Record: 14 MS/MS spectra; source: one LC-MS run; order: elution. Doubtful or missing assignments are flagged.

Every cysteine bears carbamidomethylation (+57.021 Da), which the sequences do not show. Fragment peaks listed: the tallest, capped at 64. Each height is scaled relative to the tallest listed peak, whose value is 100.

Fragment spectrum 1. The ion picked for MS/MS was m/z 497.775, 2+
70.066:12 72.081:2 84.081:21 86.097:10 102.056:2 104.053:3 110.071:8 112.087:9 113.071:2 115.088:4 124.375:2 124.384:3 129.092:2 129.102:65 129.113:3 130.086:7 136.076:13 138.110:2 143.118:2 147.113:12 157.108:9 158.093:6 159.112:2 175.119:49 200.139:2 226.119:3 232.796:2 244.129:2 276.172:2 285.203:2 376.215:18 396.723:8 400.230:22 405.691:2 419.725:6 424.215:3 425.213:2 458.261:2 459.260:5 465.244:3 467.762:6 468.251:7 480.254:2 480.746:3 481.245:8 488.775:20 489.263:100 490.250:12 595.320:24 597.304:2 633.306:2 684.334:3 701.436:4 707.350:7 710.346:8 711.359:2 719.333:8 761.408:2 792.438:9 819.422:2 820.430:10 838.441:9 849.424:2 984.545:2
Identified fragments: y1 175.119; y5 595.320; y6 710.346; y7 838.441; y7++ 419.725; b2 285.203; b3 400.230; b6 707.350; b7 820.430; y1-H2O 157.108; y1-NH3 158.093; a1 129.113; a7 792.438; precursor-H2O++ 488.775; precursor-NH3++ 489.263; int(KD) 244.129; immonium K-NH3 84.081; immonium L/I 86.097; immonium R-NH3 112.087; immonium Y 136.076
Best candidate: RKDGSYIR
Estimated confidence: 0.70
Measured neutral mass: 993.535 Da

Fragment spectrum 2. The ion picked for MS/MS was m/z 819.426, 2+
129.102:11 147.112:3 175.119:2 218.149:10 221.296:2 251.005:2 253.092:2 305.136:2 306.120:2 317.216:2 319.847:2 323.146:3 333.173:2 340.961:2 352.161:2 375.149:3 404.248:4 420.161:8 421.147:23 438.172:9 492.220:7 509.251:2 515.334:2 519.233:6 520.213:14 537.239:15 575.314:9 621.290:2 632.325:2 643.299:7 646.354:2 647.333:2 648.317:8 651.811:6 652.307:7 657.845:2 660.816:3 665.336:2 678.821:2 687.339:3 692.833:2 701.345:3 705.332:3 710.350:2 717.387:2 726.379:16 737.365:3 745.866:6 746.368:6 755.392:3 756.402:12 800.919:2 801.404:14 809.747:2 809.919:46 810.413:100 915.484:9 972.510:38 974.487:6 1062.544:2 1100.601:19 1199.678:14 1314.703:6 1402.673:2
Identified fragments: none made
Best candidate: unassigned
Measured neutral mass: 1636.837 Da

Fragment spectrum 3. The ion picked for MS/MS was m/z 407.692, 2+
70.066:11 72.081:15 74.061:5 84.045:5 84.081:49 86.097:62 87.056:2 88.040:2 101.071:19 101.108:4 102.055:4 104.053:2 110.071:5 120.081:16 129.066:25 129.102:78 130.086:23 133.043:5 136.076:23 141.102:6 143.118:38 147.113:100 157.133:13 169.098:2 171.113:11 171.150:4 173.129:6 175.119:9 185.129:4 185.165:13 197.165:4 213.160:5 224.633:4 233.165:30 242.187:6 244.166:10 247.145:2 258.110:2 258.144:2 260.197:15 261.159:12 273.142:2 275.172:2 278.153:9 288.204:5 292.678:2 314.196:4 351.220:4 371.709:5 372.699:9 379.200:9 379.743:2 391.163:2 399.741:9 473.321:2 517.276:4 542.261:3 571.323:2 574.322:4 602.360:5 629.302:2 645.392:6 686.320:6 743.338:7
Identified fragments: none made
Best candidate: unknown
Measured neutral mass: 813.369 Da

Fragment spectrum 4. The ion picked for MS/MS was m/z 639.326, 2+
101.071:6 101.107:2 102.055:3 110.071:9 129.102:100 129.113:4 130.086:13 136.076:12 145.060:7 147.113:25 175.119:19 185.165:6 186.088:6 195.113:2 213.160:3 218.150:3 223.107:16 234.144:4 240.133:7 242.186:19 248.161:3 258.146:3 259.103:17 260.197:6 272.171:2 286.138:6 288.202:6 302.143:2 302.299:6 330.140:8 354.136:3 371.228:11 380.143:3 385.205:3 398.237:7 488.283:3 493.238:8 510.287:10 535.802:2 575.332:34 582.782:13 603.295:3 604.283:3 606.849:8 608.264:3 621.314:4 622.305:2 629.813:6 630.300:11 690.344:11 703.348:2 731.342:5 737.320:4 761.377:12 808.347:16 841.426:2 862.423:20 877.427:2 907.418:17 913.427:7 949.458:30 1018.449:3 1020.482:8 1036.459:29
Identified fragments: none made
Best candidate: unknown
Measured neutral mass: 1276.637 Da

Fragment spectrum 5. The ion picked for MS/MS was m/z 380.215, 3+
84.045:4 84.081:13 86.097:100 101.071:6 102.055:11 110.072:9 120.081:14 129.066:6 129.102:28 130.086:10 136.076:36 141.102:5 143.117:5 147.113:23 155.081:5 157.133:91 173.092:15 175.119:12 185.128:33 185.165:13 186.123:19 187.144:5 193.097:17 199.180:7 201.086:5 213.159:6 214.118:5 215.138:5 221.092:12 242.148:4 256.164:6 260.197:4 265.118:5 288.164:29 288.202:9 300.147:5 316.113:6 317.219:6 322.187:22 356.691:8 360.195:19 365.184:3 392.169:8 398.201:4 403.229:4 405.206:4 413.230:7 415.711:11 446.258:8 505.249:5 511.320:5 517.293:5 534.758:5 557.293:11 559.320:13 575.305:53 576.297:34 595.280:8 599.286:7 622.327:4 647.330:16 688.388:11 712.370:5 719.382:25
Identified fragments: y1 147.113; y5 599.286; y5++ 300.147; y6 712.370; y6++ 356.691; y7++ 413.230; y1-H2O 129.102; y1-NH3 130.086; immonium K-NH3 84.081; immonium L/I 86.097; immonium Y 136.076
Best candidate: KANILTGYMK
Estimated confidence: 0.35
Other contenders: NVVLLGHGGSGK isolated at M+1 (confidence 0.25)
Measured neutral mass: 1137.623 Da

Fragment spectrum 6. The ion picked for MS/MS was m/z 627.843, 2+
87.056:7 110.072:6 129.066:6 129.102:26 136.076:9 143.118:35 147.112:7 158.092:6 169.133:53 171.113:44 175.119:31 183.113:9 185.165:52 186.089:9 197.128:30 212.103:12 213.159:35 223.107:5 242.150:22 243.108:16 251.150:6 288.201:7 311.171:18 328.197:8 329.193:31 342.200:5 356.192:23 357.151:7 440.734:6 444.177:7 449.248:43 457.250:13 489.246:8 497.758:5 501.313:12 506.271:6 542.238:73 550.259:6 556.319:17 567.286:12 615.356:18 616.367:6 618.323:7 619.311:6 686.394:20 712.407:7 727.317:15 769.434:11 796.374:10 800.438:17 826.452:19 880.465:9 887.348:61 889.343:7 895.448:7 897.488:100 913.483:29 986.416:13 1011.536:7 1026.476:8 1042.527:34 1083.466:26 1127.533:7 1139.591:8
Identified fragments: none made
Best candidate: unknown
Measured neutral mass: 1253.671 Da
A peptide near this m/z would explain some peaks: IGANPNANGGVIR [z=2] - b2 171.113; y1 175.119; b3 242.150; y2 288.201; b4 356.192; y5 501.313; b6 567.286; y6 615.356; y7 686.394; y8 800.438; y9 897.488; y10 1011.536; y12 1139.591

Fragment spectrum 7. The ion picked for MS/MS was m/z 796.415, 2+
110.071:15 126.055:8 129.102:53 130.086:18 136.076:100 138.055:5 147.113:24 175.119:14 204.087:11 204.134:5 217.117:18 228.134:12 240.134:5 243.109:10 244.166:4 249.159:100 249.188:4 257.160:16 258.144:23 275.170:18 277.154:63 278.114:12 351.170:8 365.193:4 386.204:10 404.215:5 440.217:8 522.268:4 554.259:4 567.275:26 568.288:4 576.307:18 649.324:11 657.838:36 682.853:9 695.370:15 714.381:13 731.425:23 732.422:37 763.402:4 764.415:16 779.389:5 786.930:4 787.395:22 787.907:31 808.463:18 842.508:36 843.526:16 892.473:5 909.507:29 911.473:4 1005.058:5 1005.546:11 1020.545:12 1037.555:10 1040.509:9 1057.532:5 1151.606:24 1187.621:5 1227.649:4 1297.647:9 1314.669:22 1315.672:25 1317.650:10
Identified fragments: y1 147.113; y2 204.134; y3 351.170; y11 1227.649; y12++ 682.853; b2 228.134; b3 365.193; b9++ 522.268; y1-H2O 129.102; y1-NH3 130.086; precursor-CH4SO++ 764.415; precursor-NH3++ 787.907; immonium H 110.071
Best candidate: NLHHELELGVVM(ox)GK
Estimated confidence: 0.50
Measured neutral mass: 1590.815 Da

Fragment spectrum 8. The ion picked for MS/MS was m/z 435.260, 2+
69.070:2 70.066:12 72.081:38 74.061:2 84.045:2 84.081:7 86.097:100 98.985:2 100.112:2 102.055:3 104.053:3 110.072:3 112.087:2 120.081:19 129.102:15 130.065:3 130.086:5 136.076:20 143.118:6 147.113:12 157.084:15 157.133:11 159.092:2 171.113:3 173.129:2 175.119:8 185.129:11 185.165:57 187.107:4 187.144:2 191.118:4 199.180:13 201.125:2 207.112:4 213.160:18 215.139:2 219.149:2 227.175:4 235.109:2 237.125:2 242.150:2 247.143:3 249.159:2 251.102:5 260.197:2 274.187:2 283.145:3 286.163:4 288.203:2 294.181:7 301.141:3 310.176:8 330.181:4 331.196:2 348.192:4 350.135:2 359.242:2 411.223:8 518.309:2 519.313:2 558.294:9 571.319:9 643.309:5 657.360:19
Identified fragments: y1 147.113; y2 310.176; y3 411.223; y4 558.294; y5 657.360; b2 213.160; y1-H2O 129.102; y1-NH3 130.086; a2 185.165; int(VF-CO) 219.149; int(VF) 247.143; int(VFT-H2O) 330.181; int(VFT) 348.192; immonium V 72.081; immonium T 74.061; immonium K-NH3 84.081; immonium L/I 86.097; immonium F 120.081; immonium Y 136.076
Best candidate: VIVFTYK
Estimated confidence: 0.75
Measured neutral mass: 868.505 Da

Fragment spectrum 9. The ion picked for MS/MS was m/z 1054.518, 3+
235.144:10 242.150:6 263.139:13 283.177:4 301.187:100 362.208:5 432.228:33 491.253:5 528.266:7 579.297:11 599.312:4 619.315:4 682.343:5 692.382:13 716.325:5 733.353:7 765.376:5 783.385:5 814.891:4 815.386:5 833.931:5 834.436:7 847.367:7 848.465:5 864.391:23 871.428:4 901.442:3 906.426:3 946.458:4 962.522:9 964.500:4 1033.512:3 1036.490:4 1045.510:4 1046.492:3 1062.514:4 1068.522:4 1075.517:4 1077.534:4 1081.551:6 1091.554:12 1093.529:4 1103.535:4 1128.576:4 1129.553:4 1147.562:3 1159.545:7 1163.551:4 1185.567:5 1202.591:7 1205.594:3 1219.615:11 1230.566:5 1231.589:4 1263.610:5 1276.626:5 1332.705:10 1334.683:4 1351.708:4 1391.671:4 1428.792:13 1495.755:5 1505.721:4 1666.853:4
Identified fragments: none made
Best candidate: no reliable match
Measured neutral mass: 3160.532 Da

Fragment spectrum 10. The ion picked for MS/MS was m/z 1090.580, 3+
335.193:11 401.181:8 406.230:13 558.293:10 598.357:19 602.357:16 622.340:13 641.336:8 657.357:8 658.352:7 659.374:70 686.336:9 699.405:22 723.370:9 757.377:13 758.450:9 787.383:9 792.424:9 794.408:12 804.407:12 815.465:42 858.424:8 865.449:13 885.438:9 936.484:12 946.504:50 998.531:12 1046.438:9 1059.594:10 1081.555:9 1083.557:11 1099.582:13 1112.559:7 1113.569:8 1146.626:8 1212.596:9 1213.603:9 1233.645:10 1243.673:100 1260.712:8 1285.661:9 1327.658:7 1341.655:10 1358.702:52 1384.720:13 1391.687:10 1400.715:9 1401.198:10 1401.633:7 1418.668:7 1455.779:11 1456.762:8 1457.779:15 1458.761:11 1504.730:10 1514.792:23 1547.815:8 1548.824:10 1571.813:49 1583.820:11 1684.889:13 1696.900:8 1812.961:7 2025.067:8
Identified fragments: none made
Best candidate: unknown
Measured neutral mass: 3268.718 Da

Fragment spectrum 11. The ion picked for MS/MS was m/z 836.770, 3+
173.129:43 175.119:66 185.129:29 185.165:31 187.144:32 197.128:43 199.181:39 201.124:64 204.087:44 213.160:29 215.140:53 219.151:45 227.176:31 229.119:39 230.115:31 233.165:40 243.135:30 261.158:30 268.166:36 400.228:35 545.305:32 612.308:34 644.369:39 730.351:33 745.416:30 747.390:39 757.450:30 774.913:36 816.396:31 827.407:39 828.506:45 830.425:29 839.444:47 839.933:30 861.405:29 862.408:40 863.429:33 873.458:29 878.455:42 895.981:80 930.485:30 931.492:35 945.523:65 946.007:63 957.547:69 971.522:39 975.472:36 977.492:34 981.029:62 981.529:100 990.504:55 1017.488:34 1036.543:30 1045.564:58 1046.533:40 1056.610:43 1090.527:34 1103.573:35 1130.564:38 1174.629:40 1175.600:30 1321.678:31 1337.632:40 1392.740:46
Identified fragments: none made
Best candidate: unidentified
Measured neutral mass: 2507.288 Da

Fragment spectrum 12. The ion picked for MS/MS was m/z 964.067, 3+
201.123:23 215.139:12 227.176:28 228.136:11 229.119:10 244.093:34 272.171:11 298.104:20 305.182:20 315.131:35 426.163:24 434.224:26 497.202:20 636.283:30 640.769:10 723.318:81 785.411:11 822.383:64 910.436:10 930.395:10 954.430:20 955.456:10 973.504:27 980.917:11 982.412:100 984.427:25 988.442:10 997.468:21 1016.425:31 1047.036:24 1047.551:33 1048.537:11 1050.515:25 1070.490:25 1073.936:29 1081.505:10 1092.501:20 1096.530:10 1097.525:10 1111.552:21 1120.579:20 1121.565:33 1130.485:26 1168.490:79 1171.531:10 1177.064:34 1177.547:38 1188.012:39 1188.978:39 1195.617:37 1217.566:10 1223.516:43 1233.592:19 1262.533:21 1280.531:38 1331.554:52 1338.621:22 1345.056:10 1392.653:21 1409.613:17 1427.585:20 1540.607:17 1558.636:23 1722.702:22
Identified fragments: none made
Best candidate: unassigned
Measured neutral mass: 2889.179 Da

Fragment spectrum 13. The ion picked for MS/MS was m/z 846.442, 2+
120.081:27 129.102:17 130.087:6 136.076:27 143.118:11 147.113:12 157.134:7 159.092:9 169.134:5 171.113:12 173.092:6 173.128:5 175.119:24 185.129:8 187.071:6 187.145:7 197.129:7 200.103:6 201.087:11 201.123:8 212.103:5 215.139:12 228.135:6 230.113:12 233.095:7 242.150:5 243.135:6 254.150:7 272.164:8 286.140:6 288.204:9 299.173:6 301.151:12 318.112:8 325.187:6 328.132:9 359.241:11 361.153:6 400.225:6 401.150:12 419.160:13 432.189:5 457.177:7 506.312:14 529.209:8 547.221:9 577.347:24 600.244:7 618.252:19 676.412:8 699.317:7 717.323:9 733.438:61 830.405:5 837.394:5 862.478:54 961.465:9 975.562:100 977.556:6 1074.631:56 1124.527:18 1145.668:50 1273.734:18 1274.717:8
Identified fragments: none made
Best candidate: not identified
Measured neutral mass: 1690.869 Da

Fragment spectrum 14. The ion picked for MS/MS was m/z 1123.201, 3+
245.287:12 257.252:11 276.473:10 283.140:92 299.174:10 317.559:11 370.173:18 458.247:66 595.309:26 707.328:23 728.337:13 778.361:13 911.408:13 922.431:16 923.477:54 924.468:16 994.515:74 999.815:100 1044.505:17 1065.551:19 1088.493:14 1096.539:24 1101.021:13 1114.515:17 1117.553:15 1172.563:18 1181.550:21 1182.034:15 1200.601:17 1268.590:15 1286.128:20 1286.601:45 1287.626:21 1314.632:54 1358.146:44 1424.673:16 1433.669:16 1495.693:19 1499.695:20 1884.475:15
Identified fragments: none made
Best candidate: unidentified
Measured neutral mass: 3366.581 Da

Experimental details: Proteins were proteolysed with trypsin.